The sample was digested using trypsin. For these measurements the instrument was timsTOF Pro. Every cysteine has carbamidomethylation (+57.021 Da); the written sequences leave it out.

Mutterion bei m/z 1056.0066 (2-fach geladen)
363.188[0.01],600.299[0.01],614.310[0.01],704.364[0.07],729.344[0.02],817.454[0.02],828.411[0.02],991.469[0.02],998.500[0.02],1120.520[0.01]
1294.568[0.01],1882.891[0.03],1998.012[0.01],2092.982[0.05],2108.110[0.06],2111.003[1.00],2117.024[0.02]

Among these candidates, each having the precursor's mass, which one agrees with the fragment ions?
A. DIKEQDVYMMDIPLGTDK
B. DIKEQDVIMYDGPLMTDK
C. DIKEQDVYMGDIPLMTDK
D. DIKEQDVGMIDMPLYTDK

Answer: C
Matching b and y ions: 8 for A, 7 for B, 11 for C and 6 for D.

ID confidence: 99%
Fragment matches:
363.188 → y3
704.364 → y6
817.454 → y7
1120.520 → y10
1882.891 → y16
998.500 → y17^2
614.310 → b5
729.344 → b6
828.411 → b7
991.469 → b8
1294.568 → b11
2111.003 → precursor